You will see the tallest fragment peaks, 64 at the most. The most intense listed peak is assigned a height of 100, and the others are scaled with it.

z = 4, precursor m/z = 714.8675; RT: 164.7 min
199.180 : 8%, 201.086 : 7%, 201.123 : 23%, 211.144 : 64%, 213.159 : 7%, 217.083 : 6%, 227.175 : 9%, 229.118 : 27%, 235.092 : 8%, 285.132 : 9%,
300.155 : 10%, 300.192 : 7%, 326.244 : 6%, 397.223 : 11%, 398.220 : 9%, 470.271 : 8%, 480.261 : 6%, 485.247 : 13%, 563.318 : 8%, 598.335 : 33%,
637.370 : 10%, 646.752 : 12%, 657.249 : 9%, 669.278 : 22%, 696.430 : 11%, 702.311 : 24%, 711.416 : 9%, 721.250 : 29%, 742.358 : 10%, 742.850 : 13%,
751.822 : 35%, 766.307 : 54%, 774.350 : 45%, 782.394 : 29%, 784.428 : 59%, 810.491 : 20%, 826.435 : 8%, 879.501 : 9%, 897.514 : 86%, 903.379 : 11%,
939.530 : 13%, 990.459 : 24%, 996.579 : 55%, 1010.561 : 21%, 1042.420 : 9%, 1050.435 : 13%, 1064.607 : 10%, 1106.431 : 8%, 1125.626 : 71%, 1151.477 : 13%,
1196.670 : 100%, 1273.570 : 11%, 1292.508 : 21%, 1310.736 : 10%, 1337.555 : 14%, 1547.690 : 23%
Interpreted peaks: y5 669.278, y7 903.379, y12 1547.690, y12^2+ 774.350, b3 300.192, b6 637.370, b7 784.428, b8 897.514, b9 996.579, b10 1125.626, b10^2+ 563.318, b11 1196.670, b8-H2O 879.501, internal LL-CO 199.180, internal EA 201.086, internal LS 201.123, internal IP 211.144, internal VL 213.159, internal LL 227.175, internal VE 229.118, internal HF 285.132, internal VEA 300.155, internal VLL 326.244, internal PIW 397.223, internal LSHF 485.247, internal PIWTFH 782.394
Plausible peptides: {"SVLLSHFLVEAIPIWTFHPMC[Methylthio]EKL": "90%"}
Mods: methylthio (MMTS) blocking on C21 | Monoisotopic mass: 2855.4577 Da | Error: -5.9 ppm | Intensity explained: 61% | Cleavages seen: 10 of 23 | Precursor neutral mass: 2855.441 Da | Termini: one end was not made by the enzyme | Stretches of unproven order: S1-L3, L4-H6, P13-F17, H18-P19, M20-L24

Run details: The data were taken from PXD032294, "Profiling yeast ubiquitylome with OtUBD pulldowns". The analysed material came from Saccharomyces cerevisiae. The peptides come from proteins digested with trypsin. Instrument: Q Exactive.